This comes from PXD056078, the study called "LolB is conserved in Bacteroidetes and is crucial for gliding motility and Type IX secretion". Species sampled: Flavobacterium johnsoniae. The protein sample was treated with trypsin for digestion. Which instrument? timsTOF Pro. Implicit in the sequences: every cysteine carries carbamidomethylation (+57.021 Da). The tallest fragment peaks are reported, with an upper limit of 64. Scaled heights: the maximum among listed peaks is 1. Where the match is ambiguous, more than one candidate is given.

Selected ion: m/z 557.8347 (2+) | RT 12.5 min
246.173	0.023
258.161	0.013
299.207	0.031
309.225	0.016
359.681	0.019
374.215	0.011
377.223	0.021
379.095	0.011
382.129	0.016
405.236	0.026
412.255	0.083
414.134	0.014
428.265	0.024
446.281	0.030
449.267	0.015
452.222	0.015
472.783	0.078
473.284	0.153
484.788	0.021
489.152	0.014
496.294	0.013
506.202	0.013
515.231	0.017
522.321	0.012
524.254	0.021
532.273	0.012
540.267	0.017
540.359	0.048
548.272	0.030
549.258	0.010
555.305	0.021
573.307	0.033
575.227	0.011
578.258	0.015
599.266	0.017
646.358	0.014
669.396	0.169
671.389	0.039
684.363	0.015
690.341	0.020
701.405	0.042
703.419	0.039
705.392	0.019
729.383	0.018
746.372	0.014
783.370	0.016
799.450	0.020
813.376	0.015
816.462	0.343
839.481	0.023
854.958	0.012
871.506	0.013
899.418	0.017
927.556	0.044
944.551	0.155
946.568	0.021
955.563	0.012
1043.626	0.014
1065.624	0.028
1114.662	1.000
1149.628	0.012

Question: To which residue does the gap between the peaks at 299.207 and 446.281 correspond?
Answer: The difference is 147.074, which corresponds to phenylalanine (F), residue mass 147.068.

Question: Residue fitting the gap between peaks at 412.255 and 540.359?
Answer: Taking the difference yields 128.104, in agreement with lysine (K), residue mass 128.095.

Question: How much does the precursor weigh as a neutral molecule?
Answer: 1113.655 Da, from (m/z − 1.00728) × 2.

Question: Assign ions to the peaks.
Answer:
y4	412.255
y5	540.359
y6	669.396
y7	816.462
y8	944.551
y8++	472.783
y9	1043.626
y9++	522.321
b3	299.207
b4	446.281
b6	703.419
b8	871.506
b9++	484.788
y7-NH3	799.450
b4-H2O	428.265
precursor	1114.662

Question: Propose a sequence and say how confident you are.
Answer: AVKFEKPAPK
How sure: 0.99

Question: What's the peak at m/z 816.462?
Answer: m/z 816.462 corresponds to y7, i.e. the last 7 residues (FEKPAPK), charge 1+.